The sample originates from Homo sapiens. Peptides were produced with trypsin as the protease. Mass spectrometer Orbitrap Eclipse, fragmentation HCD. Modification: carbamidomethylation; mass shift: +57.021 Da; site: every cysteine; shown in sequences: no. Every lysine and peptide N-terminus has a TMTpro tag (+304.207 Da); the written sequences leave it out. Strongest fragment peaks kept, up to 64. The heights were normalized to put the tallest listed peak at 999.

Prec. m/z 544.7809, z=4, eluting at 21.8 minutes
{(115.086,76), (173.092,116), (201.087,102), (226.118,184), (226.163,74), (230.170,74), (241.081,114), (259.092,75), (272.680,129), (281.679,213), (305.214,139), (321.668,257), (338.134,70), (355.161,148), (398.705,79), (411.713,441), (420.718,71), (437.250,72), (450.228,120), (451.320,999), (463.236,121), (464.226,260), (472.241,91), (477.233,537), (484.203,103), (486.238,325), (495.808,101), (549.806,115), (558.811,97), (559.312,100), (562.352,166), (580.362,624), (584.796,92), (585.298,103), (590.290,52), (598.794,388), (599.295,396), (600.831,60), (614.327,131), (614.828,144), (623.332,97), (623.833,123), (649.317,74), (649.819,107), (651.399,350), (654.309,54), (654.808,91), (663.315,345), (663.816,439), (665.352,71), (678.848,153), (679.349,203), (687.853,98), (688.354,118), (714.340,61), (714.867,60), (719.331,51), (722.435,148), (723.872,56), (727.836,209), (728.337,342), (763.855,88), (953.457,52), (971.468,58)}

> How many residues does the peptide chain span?
13 amino acid residues.

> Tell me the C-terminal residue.
It is lysine (K).

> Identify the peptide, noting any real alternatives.
1. RT[+79.9663]PTMPQEEAAEK, probability 0.99

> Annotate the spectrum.
451.32 y1+
226.16 y1++
580.36 y2+
651.40 y3+
722.44 y4+
321.67 b2++
420.72 b4++
971.47 b5+
486.24 b5++
598.79 b7++
663.32 b8++
727.84 b9++
562.35 y2-H2O+
281.68 y2-H2O++
272.68 b2-H3PO4++
411.71 b4-H2O++
953.46 b5-H2O+
437.25 b5-H3PO4++
477.23 b5-H2O++
549.81 b7-H3PO4++
654.31 b8-H2O++
654.81 b8-NH3++
678.85 b9-H3PO4++
173.09 int(EA-CO)
201.09 int(EA)
226.12 int(PQ)
241.08 int(EE-H2O)
259.09 int(EE)
355.16 int(PQE)
484.20 int(PQEE)
305.21 cleaved tag
599.30 b7++ isotope
663.82 b8++ isotope
679.35 b9-H3PO4++ isotope
728.34 b9++ isotope

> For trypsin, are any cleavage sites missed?
1, namely after R1.

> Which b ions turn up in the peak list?
b2, b4, b5, b7, b8 and b9.

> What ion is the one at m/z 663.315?
The peak at m/z 663.315 comes from b8++, that is, the first 8 residues (RTPTMPQE), charge 2+.